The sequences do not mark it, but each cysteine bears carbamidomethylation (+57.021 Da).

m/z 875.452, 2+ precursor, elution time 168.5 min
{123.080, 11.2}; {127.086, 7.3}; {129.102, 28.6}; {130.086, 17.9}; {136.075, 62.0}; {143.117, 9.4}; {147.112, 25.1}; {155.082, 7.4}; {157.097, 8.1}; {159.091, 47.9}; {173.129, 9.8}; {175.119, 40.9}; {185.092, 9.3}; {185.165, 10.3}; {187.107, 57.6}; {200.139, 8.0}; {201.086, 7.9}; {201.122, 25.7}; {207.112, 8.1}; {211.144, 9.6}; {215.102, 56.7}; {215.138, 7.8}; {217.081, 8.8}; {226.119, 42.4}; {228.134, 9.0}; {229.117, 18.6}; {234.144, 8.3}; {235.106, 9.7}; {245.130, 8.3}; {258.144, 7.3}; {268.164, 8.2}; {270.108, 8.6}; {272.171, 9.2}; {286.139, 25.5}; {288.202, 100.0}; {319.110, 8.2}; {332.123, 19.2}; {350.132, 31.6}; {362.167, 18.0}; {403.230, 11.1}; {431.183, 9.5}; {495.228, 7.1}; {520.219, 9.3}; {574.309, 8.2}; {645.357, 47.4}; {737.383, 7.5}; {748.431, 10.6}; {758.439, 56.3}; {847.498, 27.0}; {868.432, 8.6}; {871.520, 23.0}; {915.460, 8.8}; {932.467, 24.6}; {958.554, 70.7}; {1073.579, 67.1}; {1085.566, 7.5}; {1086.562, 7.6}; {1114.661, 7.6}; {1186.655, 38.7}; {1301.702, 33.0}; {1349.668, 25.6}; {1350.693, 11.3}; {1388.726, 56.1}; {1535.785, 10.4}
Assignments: 175.119 y(1) +R, 288.202 y(2) +L, 403.230 y(3) +D, 645.357 y(5) +EL, 758.439 y(6) +I, 871.520 y(7) +L, 958.554 y(8) +S, 1073.579 y(9) +D, 1186.655 y(10) +L, 1301.702 y(11) +D, 1388.726 y(12) +S, 1535.785 y(13) +F, 215.102 b(2) +DV, 362.167 b(3) +F, 187.107 a(2), 173.129 int. SL-CO, 201.122 int. SL, 207.112 int. FS-CO, 229.117 int. DL, 235.106 int. FS, 332.123 int. FSD-H2O, 350.132 int. FSD
Hits:
  DVFSDLDSLIELDLR - 99%
Mods: none
Calculated monoisotopic mass: 1748.8832 Da
Bond coverage: 12 of 14
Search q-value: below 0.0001
Species: Mus musculus
Measured neutral mass: 1748.889 Da
Residues the ladder does not order: D1-V2, E11-L12

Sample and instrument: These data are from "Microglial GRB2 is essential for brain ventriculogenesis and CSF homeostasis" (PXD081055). Sample from Mus musculus. Sample conditions: material: whole brain; genotype: microglia-specific Grb2 knockout (Cx3cr1-Cre Grb2 fl/fl); health: hydrocephalus. The sample was digested using trypsin. MS instrument: Q Exactive Plus | fragmentation: HCD.